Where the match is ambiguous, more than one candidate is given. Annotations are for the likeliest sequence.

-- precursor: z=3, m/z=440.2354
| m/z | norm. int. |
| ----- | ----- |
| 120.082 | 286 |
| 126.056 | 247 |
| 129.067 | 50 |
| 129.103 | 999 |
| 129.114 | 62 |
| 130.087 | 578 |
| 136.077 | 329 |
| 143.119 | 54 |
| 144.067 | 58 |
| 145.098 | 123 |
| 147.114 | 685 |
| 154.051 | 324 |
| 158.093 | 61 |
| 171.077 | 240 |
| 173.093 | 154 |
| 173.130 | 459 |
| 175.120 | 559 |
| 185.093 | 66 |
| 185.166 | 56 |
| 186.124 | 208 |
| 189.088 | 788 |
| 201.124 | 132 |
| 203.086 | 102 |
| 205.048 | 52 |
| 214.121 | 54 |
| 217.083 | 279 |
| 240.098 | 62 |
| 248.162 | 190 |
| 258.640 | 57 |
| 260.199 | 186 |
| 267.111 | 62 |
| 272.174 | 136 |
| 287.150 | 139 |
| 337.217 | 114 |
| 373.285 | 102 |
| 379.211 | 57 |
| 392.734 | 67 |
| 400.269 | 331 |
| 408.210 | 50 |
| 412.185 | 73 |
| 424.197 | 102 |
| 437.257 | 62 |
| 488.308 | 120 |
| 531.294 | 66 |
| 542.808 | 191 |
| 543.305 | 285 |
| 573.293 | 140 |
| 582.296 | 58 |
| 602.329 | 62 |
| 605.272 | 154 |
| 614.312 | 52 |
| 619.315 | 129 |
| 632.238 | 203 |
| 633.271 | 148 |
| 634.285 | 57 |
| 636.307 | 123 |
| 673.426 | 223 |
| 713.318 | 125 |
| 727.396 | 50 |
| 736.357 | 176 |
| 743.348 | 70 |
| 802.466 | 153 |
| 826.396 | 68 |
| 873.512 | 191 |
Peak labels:
y(1)-H2O: 129.103
y(1)-NH3: 130.087
y(1): 147.114
a(2): 189.088
b(2): 217.083
y(2): 260.199
y(6)^2: 337.217
y(3): 373.285
y(7)-H2O^2: 392.734
y(8)^2: 437.257
y(4): 488.308
y(10)-H2O^2: 542.808
y(10)-NH3^2: 543.305
y(6): 673.426
y(7): 802.466
y(8): 873.512
Match: SEQTAEGKDIIK
Assignment confidence: very high, 99%
Chemical formula: C55H95N15O22 | Error: +5.1 ppm

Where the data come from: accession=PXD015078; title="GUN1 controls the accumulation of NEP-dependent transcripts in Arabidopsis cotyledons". Species: Arabidopsis thaliana. Experimental condition: strain: Col-0; genotype: wild type; material: seedlings (cotyledons); treatment: lincomycin; time: 6 days after sowing; extract: soluble protein fraction. The digesting enzyme was trypsin. Spectra were acquired on Q Exactive.